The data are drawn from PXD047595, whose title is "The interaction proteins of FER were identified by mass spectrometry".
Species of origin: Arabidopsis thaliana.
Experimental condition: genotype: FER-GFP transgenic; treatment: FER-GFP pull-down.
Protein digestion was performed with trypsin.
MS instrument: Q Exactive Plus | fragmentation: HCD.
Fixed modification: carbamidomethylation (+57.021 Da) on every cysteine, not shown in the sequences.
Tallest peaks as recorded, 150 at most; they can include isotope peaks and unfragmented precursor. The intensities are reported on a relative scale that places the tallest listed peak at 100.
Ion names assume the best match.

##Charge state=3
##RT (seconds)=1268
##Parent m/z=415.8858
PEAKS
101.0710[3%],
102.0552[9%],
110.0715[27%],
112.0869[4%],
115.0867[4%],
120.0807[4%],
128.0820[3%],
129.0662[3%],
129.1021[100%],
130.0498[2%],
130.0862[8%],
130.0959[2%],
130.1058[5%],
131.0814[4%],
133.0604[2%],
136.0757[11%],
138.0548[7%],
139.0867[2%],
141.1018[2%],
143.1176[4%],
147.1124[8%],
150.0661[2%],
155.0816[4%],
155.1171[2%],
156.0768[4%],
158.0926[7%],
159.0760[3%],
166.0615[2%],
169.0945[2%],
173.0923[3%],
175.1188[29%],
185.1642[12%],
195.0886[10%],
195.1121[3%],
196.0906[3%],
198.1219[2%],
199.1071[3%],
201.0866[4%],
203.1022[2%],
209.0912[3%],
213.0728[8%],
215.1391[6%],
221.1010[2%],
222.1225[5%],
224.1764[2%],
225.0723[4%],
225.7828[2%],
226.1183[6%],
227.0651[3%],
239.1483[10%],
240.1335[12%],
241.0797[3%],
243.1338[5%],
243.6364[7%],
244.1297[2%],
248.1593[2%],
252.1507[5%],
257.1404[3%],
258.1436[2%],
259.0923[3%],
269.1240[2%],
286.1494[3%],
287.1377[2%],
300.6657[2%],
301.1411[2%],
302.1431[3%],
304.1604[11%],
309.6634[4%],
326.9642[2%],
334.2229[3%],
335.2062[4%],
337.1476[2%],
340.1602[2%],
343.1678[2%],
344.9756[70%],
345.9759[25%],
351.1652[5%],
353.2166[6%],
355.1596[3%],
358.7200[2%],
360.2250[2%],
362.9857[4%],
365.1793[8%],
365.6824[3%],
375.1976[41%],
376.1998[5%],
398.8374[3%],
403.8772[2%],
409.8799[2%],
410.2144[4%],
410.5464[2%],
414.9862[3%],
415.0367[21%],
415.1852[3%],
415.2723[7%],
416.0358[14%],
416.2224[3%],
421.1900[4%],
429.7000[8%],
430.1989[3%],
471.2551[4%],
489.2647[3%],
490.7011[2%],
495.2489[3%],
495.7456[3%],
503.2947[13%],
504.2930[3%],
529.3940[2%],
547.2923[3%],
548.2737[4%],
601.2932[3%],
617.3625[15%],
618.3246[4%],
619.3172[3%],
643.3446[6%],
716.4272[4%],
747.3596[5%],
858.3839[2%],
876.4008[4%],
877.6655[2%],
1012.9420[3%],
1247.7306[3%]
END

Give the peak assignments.
| m/z | ion |
|---|---|
| 175.1188 | y1 |
| 304.1604 | y2 |
| 375.1976 | y3 |
| 503.2947 | y4 |
| 252.1507 | y4²⁺ |
| 618.3246 | y5 |
| 309.6634 | y5²⁺ |
| 747.3596 | y6 |
| 876.4008 | y7 |
| 495.2489 | y8²⁺ |
| 158.0926 | y1-NH3 |
| 286.1494 | y2-H2O |
| 287.1377 | y2-NH3 |
| 243.6364 | y4-NH3²⁺ |
| 601.2932 | y5-NH3 |
| 365.1793 | y6-H2O²⁺ |
| 858.3839 | y7-H2O |
| 429.7000 | y7-H2O²⁺ |
| 239.1483 | b2-H2O |
| 240.1335 | b2-NH3 |
| 120.0807 | b2-H2O²⁺ |
| 353.2166 | b3-NH3 |
| 101.0710 | a1 |
| 409.8799 | prec-H2O³⁺ |
| 410.2144 | prec-NH3³⁺ |
| 102.0552 | imm. E |
| 112.0869 | imm. R-NH3 |
| 365.6824 | y6-H2O²⁺+i |
| 376.1998 | y3+i |
| 410.5464 | prec-NH3³⁺+i |
| 430.1989 | y7-H2O²⁺+i |

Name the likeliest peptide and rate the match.
QKLEEDKAER
Match probability: 99%

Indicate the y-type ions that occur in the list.
y1, y2, y3, y4, y5, y6, y7 and y8.